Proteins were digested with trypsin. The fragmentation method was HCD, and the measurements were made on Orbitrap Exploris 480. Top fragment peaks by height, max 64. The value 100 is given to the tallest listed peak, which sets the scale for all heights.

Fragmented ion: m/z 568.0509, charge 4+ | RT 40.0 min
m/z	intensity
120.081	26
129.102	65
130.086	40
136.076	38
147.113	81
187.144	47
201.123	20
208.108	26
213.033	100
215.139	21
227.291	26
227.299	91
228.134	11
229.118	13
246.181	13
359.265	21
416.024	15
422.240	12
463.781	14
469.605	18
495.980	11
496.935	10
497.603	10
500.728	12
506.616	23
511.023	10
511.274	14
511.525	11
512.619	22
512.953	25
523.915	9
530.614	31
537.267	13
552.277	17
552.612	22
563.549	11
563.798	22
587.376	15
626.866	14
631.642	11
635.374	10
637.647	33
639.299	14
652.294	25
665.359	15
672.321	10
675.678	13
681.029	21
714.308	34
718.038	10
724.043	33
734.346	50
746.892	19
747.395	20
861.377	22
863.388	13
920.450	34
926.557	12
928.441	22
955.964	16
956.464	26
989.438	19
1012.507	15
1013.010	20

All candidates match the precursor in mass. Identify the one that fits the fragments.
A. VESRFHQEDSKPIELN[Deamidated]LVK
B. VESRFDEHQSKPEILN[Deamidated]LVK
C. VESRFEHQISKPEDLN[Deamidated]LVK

B

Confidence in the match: high
Assigned peaks: y1 (147.113) | y1-H2O (129.102) | b6 (734.346) | y1-NH3 (130.086) | b16(3+) (637.647) | y18(3+) (724.043) | b16(2+) isotope (956.464) | F immonium (120.081) | y13(3+) isotope (512.953) | y13(3+) (512.619) | prec-NH3(4+) (563.798) | y17(3+) (681.029) | y3 (359.265) | b17(2+) isotope (1013.010) | a2 (201.123) | y12(3+) (469.605) | b16(2+) (955.964) | y5 (587.376) | b17(2+) (1012.507) | y8(2+) (463.781) | y11-NH3(2+) (626.866) | y17(4+) isotope (511.274) | b2 (229.118) | y2 (246.181) | b7 (863.388) | b8(2+) (500.728) | y8 (926.557) | y17(4+) 2nd isotope (511.525) | prec-H2O(4+) (563.549) | y11(2+) (635.374) | b11(2+) (672.321) | y17(4+) (511.023) | b13(3+) (523.915)